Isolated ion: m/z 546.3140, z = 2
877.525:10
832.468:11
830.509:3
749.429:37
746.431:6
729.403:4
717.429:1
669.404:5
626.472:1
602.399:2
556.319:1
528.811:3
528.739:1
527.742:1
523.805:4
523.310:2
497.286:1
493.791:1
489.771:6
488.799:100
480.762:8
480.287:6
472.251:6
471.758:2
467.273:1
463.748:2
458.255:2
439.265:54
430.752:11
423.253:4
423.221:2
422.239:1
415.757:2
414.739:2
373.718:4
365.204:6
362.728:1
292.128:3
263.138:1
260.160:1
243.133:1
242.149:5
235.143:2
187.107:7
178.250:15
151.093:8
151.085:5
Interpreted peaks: 260.160 y(2); 423.221 y(3); 749.429 y(6); 877.525 y(7); 439.265 y(7)²⁺; 488.799 y(8)²⁺; 556.319 b(5); 669.404 b(6); 832.468 b(7); 480.762 b(8)²⁺; 242.149 y(2)-H2O; 243.133 y(2)-NH3; 430.752 y(7)-NH3²⁺; 480.287 y(8)-NH3²⁺; 471.758 b(8)-H2O²⁺; 472.251 b(8)-NH3²⁺; 187.107 a(2); 292.128 int(YQ)
Peptide: DVKGRIYQL
Probability: 0.99
Molecular formula: C49H82N14O14; Monoisotopic mass: 1090.6135 Da; Share of listed intensity explained: 75%; Backbone bonds with an ion: 7 of 8; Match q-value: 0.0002; From protein: Condensin complex subunit 1 (NCAPD2, Q15021); Neutral mass: 1090.613 Da; Order taken from the database: G4-R5

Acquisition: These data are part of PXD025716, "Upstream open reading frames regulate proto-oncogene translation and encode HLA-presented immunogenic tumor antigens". Sample: Homo sapiens. Recorded for this sample: material: CD34-enriched hematopoietic progenitor cells from mobilized blood; clinical group: benign (no hematological malignancy); extract: HLA class I peptides (W6/32 immunoaffinity); method: nano-LC-MS/MS, Orbitrap Fusion Lumos, CID, positive. Undigested sample; no protease applied. Which fragmentation method? CID.